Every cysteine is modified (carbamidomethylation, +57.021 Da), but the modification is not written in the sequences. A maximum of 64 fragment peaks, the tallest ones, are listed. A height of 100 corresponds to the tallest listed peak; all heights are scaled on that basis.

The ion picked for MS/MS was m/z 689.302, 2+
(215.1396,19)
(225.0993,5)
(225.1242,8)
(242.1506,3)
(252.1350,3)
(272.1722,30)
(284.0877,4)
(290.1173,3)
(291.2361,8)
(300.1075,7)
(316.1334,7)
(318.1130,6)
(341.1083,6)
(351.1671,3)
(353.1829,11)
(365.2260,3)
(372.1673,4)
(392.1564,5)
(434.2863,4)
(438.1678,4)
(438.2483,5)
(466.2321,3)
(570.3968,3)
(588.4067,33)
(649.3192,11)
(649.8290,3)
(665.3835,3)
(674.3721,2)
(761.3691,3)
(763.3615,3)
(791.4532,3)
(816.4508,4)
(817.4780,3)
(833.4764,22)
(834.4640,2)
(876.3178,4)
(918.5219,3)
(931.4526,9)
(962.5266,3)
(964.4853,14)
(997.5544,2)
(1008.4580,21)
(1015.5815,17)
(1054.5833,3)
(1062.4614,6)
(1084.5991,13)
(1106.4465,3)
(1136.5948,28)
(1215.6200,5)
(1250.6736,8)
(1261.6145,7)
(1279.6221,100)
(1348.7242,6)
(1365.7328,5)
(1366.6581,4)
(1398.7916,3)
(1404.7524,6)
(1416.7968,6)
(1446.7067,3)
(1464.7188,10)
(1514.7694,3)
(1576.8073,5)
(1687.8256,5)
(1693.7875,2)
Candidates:
* EPVGCS[Phospho]KGGGPPR, probability 60%
* none of these, probability 40%
Neutral mass: 1376.589 Da
Ion assignments:
mz,ion
272.1722,y2
1106.4465,b11
466.2321,y5-NH3
1008.4580,b11-H3PO4

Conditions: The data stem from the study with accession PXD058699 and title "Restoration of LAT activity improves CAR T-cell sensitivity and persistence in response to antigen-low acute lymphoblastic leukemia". The sample was obtained from Homo sapiens. The peptides result from digestion with trypsin. The mass spectrometer used for acquisition was Q Exactive HF-X. Note that fragments of known charge are reported as if singly charged.